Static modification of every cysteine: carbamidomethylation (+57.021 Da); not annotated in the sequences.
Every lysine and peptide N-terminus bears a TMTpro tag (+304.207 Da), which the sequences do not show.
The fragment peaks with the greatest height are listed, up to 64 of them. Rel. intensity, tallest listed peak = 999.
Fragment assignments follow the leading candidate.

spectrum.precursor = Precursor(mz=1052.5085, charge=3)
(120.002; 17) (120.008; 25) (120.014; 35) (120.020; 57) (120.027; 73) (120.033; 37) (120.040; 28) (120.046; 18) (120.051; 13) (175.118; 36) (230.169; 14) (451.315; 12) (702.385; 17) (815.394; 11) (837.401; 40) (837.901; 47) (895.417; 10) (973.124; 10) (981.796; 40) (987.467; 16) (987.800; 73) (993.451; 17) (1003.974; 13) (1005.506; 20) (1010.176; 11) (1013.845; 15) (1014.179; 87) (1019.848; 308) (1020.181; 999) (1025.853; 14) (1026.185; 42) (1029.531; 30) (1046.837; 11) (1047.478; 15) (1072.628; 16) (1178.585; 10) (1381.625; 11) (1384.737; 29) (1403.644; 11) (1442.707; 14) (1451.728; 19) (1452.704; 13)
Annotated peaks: 175.118 y1 +R, 702.385 y7, 1029.531 y10 +PTE, 837.401 y15^2+, 1072.628 b8, 993.451 y19-H3PO4^2+, 1384.737 b12-H3PO4, 1178.585 b20-H3PO4^2+, 1019.848 prec-H3PO4^3+, 1046.837 prec-NH3^3+, 837.901 y15^2+ isotope, 1020.181 prec-H3PO4^3+ isotope
Putative peptide: LRGAVAAEGAS[+79.9663]DTEREEPTESQGLAAR (0.60); else anything else (0.40)

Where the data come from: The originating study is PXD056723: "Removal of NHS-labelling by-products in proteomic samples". Species listed for the study: Homo sapiens and Bos taurus. The study develops a post-labelling treatment to reverse over-labelling of serine, threonine and tyrosine residues by NHS-ester isobaric (TMT) reagents, aiming to improve identification and quantitation. A BSA/casein digest was treated with methanol, ammonium hydroxide, hydroxylamine or methylamine, and TMTpro-labelled Expi293 human cell peptides were quenched with Tris, hydroxylamine or methylamine, then pooled and phospho-enriched to test compatibility with phosphopeptides. The digestion used trypsin. Recorded with HCD fragmentation (instrument: Orbitrap Ascend).